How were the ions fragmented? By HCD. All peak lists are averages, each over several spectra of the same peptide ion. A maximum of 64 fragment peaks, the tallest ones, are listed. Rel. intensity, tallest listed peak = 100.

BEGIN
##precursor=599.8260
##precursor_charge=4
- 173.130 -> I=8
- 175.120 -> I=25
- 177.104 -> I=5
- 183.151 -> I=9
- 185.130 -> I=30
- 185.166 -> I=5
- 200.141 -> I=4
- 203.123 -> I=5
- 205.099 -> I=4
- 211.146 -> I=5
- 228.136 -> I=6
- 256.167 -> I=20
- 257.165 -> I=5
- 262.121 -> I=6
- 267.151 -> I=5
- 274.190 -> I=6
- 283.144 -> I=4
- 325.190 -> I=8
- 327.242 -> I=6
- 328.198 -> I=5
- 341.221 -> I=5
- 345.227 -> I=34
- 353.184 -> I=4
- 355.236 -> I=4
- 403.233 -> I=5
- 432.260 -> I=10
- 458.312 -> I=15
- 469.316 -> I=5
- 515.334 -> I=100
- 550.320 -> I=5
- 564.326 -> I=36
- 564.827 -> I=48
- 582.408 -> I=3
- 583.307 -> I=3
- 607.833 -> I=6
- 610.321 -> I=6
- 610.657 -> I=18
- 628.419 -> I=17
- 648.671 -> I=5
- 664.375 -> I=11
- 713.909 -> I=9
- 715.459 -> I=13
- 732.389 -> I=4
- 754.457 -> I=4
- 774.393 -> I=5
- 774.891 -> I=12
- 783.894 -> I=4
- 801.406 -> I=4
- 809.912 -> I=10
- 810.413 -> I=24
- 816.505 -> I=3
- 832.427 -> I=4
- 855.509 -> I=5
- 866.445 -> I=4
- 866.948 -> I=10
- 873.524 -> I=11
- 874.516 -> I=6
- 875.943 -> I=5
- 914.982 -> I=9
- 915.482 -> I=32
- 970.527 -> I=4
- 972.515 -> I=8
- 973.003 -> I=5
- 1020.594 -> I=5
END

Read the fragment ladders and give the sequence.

Precursor (4+) at m/z 599.8260: neutral mass 2395.275 Da.

y ions in order from the C-terminus, measured from water plus a proton (19.018):
y1 175.120: +156.102 = R
y2 274.190: +99.070 = V
y3 345.227: +71.037 = A
y4 458.312: +113.085 = L/I
y5 515.334: +57.022 = G
y6 628.419: +113.085 = L/I
y7 715.459: +87.040 = S
y8 816.505: +101.046 = T
y9 873.524: +57.019 = G
y10 1020.594: +147.070 = F
How far from the last y ion to MH+? 1375.69 = a gap of unknown composition

b series | from N-terminus | start H+ (1.007):
b2 185.130: +184.123 = a gap (could be A + L/I, in either order)
b3 256.167: +71.037 = A
b4 355.236: +99.069 = V
b ion 754.457: +399.221 = a gap of unknown composition
b ion 855.509: +101.052 = T
b ion 970.527: +115.018 = D

Across the two ladders, b 970.527 to the complement of y 1020.594: 406.17 = a gap of unknown composition

Result: [gap 184.123]AV[gap 399.221]TD[gap 406.17]FGTSLGLAVR, incomplete where a mass is shown. L stands for leucine or isoleucine, which have the same mass.

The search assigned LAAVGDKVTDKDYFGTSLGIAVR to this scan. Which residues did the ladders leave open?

LA weighs 184.121, for the gap of 184.123.
GDKV weighs 399.212, for the gap of 399.221.
KDY weighs 406.185, for the gap of 406.17.
Total: 2395.275 Da calculated, 2395.275 Da from the precursor.

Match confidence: secure
Assignments: 515.334 y5; 345.227 y3; 185.130 b2; 175.120 y1; 256.167 b3; 628.419 y6; 458.312 y4; 715.459 y7; 873.524 y9; 327.242 a4; 228.136 internal AVG; 874.516 y9 13C; 274.190 y2; 341.221 internal GIAV; 875.943 b17-H2O^2+; 177.104 internal FG-CO; 1020.594 y10; 328.198 b7^2+; 855.509 b9; 257.165 y2-NH3; 355.236 b4; 205.099 internal FG; 970.527 b10; 754.457 b8; 832.427 b16-H2O^2+; 816.505 y8